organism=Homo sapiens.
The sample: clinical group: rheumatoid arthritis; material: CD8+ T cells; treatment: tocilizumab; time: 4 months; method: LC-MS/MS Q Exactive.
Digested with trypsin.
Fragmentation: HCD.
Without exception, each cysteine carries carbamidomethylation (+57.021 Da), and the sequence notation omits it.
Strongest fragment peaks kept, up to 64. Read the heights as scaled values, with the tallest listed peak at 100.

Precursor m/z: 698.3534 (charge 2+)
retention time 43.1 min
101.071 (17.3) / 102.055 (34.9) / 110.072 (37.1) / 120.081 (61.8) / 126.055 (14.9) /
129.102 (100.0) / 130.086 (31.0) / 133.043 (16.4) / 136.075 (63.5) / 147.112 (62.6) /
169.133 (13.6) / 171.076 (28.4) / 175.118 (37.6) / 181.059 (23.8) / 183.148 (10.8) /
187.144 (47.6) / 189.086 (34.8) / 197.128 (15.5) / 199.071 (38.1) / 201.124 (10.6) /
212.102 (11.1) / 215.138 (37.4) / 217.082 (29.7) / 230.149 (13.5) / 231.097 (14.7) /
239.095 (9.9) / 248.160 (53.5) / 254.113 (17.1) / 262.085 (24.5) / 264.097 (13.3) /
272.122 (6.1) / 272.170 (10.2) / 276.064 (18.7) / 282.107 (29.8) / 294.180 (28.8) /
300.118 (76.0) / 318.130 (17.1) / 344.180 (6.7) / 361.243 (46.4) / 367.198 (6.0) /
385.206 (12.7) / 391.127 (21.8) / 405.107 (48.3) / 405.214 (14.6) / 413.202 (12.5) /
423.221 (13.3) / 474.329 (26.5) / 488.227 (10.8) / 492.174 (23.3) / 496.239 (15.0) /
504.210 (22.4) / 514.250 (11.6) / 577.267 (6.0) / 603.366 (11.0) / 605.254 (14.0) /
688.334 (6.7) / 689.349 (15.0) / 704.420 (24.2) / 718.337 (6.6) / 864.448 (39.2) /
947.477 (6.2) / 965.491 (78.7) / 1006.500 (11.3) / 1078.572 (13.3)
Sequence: ESTLTCTEILTK (near certain, 99%)
Modifications: only the fixed ones
Error: -2.9 ppm
Neutral mass: 1394.692 Da
Peak assignments: a1 at 102.055, y1-H2O at 129.102, y1-NH3 at 130.086, imm. C(cam) at 133.043, y1 at 147.112, int TL-CO at 187.144, a2 at 189.086, int TL-H2O at 197.128, b2-H2O at 199.071, int TL at 215.138, b2 at 217.082, y2-H2O at 230.149, int TE at 231.097, y2 at 248.160, int TC at 262.085, b3-H2O at 300.118, b3 at 318.130, int TEI at 344.180, y3 at 361.243, int CTE at 391.127, b4-H2O at 413.202, y4 at 474.329, int TCTE at 492.174, int CTEI at 504.210, b5-H2O at 514.250, y5 at 603.366, precursor-H2O^2+ at 689.349, y6 at 704.420, y7 at 864.448, y8-H2O at 947.477, y8 at 965.491, y9 at 1078.572